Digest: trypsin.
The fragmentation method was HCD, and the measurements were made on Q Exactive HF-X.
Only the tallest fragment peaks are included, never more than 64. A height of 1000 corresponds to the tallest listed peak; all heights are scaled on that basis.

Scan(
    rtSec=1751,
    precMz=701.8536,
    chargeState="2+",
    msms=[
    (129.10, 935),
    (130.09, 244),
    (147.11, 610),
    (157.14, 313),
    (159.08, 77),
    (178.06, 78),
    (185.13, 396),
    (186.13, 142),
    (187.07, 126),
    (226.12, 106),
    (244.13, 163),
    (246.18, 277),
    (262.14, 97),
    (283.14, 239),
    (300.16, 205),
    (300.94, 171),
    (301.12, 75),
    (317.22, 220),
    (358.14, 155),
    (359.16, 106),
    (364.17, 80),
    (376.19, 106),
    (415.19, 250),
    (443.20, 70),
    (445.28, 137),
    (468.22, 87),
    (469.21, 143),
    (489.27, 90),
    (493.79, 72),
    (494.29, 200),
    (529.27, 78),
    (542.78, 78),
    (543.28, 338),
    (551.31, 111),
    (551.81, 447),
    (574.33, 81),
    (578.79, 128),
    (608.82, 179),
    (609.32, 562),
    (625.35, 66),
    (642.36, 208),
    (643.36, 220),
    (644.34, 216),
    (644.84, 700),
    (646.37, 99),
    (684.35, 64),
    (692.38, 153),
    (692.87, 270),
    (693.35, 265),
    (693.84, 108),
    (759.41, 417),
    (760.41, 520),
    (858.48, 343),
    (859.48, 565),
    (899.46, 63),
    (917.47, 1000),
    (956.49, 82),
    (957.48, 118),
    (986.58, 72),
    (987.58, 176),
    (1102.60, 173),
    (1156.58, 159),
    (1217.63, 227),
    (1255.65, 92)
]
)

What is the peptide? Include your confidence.
DANGKPTTELNDK
Match probability: 99%
Lower-ranked matches: nothing close

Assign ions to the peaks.
147.11  y1
262.14  y2
376.19  y3
489.27  y4
917.47  y8
1102.60  y10
608.82  y11++
644.34  y12++
187.07  b2
301.12  b3
358.14  b4
129.10  y1-H2O
130.09  y1-NH3
244.13  y2-H2O
359.16  y3-NH3
899.46  y8-H2O
543.28  y10-NH3++
468.22  b5-H2O
469.21  b5-NH3
283.14  b6-H2O++
159.08  a2
300.16  internal-PTT

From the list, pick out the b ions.
b2, b3 and b4.

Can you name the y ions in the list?
y1, y2, y3, y4, y8, y10, y11 and y12.

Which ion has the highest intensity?
At m/z 917.47 the ion is y8, which denotes the last 8 residues (PTTELNDK), charge 1+.